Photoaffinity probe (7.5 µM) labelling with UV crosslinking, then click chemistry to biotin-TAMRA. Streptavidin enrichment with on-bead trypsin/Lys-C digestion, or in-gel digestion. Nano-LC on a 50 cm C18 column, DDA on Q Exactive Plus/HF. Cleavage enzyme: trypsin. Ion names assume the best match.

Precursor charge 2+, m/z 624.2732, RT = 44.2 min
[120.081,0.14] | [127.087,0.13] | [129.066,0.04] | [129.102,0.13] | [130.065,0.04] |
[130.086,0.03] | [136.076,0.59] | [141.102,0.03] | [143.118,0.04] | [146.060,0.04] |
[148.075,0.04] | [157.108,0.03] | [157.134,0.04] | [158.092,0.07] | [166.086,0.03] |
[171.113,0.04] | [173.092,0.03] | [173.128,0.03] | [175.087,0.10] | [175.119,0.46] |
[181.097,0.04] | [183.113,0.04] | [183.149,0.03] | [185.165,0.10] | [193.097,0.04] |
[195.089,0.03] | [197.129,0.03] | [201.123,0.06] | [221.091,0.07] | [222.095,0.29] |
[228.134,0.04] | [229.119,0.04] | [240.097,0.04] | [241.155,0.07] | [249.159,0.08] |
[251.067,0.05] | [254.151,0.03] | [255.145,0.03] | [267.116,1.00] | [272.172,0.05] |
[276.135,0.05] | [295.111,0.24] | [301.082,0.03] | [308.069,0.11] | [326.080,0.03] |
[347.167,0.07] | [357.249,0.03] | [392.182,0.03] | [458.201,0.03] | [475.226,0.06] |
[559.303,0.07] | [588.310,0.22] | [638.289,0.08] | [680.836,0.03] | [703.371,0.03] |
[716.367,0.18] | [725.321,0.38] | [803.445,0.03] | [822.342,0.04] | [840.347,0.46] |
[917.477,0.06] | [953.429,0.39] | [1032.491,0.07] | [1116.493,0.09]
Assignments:
175.119 → y1 +R
347.167 → y3 +GD
475.226 → y4 +Q
638.289 → y5 +Y
725.321 → y6 +S
840.347 → y7 +D
953.429 → y8 +I
1116.493 → y9 +Y
295.111 → b2 +MY
157.108 → y1-H2O
158.092 → y1-NH3
458.201 → y4-NH3
822.342 → y7-H2O
267.116 → a2
201.123 → internal-ID-CO
229.119 → internal-ID
392.182 → internal-YID
136.076 → Imm-Y
Candidates:
1) MYIDSYQGDR	almost certain
Formula: C53H78N14O19S
Calculated mass: 1246.5288 Da
Error: +2.4 ppm
Intensity explained: 58%
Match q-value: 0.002
Taxon: Salpingoeca rosetta